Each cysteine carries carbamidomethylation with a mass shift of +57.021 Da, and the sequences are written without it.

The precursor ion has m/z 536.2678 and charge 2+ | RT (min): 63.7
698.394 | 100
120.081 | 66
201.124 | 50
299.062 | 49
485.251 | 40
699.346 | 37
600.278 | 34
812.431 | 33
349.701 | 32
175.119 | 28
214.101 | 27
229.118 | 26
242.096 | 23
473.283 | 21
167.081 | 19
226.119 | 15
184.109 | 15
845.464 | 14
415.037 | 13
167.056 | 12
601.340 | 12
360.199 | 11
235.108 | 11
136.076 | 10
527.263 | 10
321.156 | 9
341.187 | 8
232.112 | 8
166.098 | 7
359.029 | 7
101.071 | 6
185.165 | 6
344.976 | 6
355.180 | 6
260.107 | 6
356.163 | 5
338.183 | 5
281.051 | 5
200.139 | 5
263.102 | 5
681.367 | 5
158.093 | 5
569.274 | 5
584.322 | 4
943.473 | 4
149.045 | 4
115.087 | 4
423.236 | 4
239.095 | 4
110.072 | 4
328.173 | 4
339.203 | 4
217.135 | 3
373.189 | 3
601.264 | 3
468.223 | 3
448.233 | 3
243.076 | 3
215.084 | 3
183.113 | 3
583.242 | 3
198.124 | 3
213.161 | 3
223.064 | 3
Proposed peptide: QMIVDFYR, 0.99
Error: -0.8 ppm
Bond coverage: 7 of 7
Residues whose order the peaks leave open: none
Peak labels:
120.081: immonium F
485.251: y3
699.346: y5
600.278: y4
812.431: y6
175.119: y1
242.096: b2-H2O
136.076: immonium Y
527.263: precursor-H2O++
321.156: y2-NH3
232.112: a2
101.071: a1
355.180: b3-H2O
260.107: b2
356.163: b3-NH3
338.183: y2
158.093: y1-NH3
569.274: b5-H2O
943.473: y7
373.189: b3
468.223: y3-NH3

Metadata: The sample was digested using trypsin. Instrument and fragmentation method: Q Exactive HF, HCD.